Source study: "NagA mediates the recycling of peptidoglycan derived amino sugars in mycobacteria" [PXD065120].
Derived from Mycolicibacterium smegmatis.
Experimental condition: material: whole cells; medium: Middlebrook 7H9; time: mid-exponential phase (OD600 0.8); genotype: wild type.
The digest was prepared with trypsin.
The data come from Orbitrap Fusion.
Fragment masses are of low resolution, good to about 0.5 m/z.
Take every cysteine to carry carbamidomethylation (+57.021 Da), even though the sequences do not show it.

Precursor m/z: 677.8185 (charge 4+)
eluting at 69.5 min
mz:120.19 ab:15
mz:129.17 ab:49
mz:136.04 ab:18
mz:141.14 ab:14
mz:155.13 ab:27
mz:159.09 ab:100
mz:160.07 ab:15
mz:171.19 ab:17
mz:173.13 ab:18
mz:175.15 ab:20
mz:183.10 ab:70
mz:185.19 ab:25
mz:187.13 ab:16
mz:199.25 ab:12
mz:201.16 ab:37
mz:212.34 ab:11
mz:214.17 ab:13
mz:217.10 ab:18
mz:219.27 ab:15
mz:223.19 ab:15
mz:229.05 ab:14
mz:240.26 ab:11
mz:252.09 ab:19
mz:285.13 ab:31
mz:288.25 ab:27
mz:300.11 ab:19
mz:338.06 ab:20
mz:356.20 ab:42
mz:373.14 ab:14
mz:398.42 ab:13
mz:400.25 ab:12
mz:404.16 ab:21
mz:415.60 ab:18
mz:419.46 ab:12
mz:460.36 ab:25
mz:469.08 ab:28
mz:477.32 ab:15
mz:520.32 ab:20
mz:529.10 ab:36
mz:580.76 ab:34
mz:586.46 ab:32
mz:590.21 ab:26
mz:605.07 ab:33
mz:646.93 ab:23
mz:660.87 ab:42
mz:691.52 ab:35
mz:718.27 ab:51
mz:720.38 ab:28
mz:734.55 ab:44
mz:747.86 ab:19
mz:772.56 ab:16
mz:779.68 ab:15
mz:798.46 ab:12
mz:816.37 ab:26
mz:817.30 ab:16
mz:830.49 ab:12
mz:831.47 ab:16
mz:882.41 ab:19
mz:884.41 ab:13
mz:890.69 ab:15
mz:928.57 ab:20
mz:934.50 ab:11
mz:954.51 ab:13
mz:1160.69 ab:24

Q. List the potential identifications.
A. AAFEAHPHDIACFIAEPIQGEGGDR (prob. 99%)

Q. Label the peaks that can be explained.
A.
175.15	y1
404.16	y4
590.21	y6
718.27	y7
831.47	y8
928.57	y9
1160.69	b11
580.76	b11^2
660.87	b12^2
734.55	b13^2
120.19	imm F

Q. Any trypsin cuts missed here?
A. There are none.

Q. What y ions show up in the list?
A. y1, y4, y6, y7, y8 and y9.

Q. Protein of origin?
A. L-lysine-epsilon aminotransferase (lat, I7FH82), residues 229 to 253.